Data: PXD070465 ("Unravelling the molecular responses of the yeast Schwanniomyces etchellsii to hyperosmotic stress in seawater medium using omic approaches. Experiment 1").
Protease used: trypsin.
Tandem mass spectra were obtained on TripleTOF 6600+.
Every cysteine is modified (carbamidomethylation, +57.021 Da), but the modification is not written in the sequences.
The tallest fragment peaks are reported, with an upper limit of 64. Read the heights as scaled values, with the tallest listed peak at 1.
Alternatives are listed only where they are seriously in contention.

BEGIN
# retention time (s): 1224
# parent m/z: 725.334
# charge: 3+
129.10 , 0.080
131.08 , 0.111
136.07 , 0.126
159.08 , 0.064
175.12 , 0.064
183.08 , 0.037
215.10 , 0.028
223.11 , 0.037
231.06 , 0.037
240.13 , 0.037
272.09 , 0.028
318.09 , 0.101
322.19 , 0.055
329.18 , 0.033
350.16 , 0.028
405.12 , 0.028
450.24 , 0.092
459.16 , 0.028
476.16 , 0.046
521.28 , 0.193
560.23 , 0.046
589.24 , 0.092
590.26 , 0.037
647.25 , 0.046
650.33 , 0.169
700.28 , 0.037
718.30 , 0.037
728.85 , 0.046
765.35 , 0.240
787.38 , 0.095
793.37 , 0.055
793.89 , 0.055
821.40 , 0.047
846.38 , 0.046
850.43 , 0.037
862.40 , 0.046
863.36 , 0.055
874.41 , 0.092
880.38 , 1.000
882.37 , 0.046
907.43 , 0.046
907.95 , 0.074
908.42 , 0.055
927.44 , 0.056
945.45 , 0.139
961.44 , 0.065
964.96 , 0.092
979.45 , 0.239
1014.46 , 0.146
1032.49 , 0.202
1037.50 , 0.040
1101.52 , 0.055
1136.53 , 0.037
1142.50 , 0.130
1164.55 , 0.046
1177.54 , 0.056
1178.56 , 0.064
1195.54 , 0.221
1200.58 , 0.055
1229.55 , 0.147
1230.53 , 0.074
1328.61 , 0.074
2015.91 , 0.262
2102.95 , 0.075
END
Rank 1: ASSDDLEKVSYVDDEAQFR [almost certain]
Modified residues: none
Chemical formula: C92H140N24O37
Calculated mass: 2172.9811 Da
Bonds covered: 18 of 18
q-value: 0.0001
Residues the ladder does not order: none
Annotation: y1 +R = 175.12, y2 +F = 322.19, y3 +Q = 450.24, y4 +A = 521.28, y5 +E = 650.33, y6 +D = 765.35, y7 +D = 880.38, y8 +V = 979.45, y9 +Y = 1142.50, y10 +S = 1229.55, y11 +V = 1328.61, y12^2 +K = 728.85, y13^2 +E = 793.37, y15^2 +DL = 907.43, y16^2 +D = 964.96, y17 +S = 2015.91, y18 +S = 2102.95, b2 +AS = 159.08, b5 +SDD = 476.16, b6 +L = 589.24, b7 +E = 718.30, b8 +K = 846.38, b9 +V = 945.45, b10 +S = 1032.49, b11 +Y = 1195.54, y7-NH3 = 863.36, y8-H2O = 961.44, b7-H2O = 700.28, b9-H2O = 927.44, b10-H2O = 1014.46, b11-H2O = 1177.54, a2 = 131.08, int. DD = 231.06, int. SDD = 318.09, immonium Y = 136.07